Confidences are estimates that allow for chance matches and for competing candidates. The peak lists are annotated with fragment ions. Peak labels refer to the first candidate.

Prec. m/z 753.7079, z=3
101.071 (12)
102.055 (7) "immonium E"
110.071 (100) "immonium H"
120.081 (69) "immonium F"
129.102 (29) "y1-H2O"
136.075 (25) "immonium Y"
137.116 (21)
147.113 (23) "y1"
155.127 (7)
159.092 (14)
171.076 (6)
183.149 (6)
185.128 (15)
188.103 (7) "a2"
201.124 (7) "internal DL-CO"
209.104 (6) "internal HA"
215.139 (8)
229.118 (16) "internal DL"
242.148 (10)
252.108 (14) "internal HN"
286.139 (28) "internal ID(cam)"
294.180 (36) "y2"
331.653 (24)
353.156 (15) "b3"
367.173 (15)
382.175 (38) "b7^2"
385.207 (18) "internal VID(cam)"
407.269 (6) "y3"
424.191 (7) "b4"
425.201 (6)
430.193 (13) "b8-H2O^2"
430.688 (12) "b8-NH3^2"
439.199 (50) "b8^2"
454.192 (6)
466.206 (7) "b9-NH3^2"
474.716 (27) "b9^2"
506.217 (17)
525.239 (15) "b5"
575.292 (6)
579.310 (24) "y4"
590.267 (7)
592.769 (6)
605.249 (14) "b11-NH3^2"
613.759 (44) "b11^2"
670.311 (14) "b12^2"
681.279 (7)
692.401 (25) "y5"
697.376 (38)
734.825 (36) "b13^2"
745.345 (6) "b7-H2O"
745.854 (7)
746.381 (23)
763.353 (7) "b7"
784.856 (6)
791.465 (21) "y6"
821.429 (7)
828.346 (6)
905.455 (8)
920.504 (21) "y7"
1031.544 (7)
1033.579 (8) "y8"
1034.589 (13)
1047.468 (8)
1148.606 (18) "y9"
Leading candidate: NTHATTHNAYDLEVID(cam)IFK
How sure: 0.90
Competing matches: none
Modifications: carbamidomethylation on D16
Elemental formula: C100H151N27O33
Calculated monoisotopic mass: 2258.0968 Da
Precursor mass error: +2.3 ppm
Intensity explained: 72%
Backbone bonds with an ion: 15 of 18
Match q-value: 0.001
Protein: Poly [ADP-ribose] polymerase 1 (PARP1, P09874)
Protein positions: 820-838
Organism: Homo sapiens

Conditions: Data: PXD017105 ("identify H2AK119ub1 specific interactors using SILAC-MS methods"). Organism: Homo sapiens. The sample: strain: HEK293T; material: nuclear extract pull-down; extract: mononucleosome pull-down, in-gel digest; bait: H2AK119ub1 mononucleosome and unmodified H2A mononucleosome mixed. Proteolytic enzyme: trypsin. Fragment spectra were generated by HCD and measured on Q Exactive.